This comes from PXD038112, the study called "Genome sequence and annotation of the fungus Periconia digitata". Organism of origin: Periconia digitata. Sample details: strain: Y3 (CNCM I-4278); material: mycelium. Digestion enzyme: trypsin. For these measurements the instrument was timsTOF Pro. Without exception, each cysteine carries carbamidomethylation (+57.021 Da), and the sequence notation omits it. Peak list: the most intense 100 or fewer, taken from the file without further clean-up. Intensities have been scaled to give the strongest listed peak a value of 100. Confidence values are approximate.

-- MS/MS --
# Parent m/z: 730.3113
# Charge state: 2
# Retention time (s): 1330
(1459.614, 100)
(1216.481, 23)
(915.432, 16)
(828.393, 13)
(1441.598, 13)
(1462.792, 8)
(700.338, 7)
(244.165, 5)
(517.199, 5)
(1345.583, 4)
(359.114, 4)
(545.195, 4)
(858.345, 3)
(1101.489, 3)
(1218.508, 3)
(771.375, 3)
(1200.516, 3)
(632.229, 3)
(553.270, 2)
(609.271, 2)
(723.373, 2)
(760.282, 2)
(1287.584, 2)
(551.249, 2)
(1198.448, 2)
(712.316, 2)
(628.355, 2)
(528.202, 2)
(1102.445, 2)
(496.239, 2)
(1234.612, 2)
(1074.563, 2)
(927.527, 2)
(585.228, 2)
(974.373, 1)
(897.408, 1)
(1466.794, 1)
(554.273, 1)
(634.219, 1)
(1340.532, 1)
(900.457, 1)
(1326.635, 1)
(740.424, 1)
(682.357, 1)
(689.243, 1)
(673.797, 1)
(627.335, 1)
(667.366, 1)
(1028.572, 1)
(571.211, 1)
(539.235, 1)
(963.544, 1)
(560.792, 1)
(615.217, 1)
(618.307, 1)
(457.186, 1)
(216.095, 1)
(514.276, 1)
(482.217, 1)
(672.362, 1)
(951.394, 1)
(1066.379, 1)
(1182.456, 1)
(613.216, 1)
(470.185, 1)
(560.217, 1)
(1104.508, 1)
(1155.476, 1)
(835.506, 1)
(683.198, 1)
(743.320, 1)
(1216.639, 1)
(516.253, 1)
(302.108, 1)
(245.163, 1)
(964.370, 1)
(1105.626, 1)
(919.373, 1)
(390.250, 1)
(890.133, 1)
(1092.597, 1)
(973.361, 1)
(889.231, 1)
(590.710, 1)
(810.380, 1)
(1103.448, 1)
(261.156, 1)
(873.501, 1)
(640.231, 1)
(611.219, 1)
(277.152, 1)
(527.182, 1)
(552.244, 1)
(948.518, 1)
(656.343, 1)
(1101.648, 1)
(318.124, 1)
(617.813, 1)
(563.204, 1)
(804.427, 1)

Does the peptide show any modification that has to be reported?
Negative.

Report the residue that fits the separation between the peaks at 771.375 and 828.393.
gap=57.018; residue=glycine (G); residue mass=57.021

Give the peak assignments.
* 244.17 = y2
* 553.27 = y5
* 700.34 = y6
* 771.38 = y7
* 828.39 = y8
* 915.43 = y9
* 1101.49 = y10
* 551.25 = y10++
* 1287.58 = y12
* 359.11 = b4
* 545.20 = b5
* 632.23 = b6
* 689.24 = b7
* 760.28 = b8
* 964.37 = b10
* 1216.48 = b12
* 810.38 = y8-H2O
* 897.41 = y9-H2O
* 527.18 = b5-H2O
* 1198.45 = b12-H2O
* 216.10 = a3
* 517.20 = a5
* 1459.61 = parent
* 554.27 = y5 isotope

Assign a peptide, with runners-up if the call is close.
DGADWSGAFGHDPK
Confidence in the match: confident

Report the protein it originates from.
Uncharacterized protein (PDIGIT_LOCUS12728, A0A9W4UR20), residues 1066 to 1079.

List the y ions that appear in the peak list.
y2, y5, y6, y7, y8, y9, y10 and y12.

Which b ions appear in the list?
b4, b5, b6, b7, b8, b10 and b12.